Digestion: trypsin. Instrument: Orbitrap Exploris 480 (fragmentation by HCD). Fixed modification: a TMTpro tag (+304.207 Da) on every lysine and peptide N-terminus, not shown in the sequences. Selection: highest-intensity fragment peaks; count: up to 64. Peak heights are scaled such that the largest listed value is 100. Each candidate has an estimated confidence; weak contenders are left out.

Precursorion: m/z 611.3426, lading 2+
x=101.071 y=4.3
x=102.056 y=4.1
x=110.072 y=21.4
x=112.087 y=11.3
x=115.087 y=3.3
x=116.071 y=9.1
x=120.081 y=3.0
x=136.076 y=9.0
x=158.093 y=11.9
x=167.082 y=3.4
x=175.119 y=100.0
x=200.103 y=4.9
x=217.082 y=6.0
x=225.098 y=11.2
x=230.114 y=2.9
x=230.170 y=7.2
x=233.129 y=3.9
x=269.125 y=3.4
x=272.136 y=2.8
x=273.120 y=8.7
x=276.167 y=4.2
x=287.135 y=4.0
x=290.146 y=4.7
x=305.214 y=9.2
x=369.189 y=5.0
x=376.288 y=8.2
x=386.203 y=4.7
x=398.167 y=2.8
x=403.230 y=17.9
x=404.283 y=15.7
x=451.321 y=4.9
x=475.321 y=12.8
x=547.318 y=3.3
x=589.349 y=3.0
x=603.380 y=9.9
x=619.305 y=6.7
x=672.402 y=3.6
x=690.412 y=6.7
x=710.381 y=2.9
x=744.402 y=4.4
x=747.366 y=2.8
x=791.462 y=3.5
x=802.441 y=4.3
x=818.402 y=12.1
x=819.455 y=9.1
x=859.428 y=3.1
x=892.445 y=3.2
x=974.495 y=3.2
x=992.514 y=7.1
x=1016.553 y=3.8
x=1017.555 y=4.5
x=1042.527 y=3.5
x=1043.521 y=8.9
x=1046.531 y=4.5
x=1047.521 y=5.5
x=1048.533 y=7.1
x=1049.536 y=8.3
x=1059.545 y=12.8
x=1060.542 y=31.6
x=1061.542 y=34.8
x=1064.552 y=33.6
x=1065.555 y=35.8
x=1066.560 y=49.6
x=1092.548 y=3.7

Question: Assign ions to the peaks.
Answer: [(101.071, "Q immonium"), (102.056, "E immonium"), (112.087, "R-NH3 immonium"), (158.093, "y1-NH3"), (175.119, "y1"), (269.125, "internal AQS-H2O"), (272.136, "y2-H2O"), (273.120, "y2-NH3"), (287.135, "internal AQS"), (290.146, "y2"), (305.214, "whole tag"), (376.288, "a1"), (386.203, "y3-NH3"), (403.230, "y3"), (404.283, "b1"), (475.321, "b2"), (603.380, "b3"), (619.305, "y5"), (672.402, "b4-H2O"), (690.412, "b4"), (747.366, "y6"), (791.462, "a5"), (818.402, "y7"), (819.455, "b5")]

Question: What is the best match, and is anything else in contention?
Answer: VAQSELDR (99%)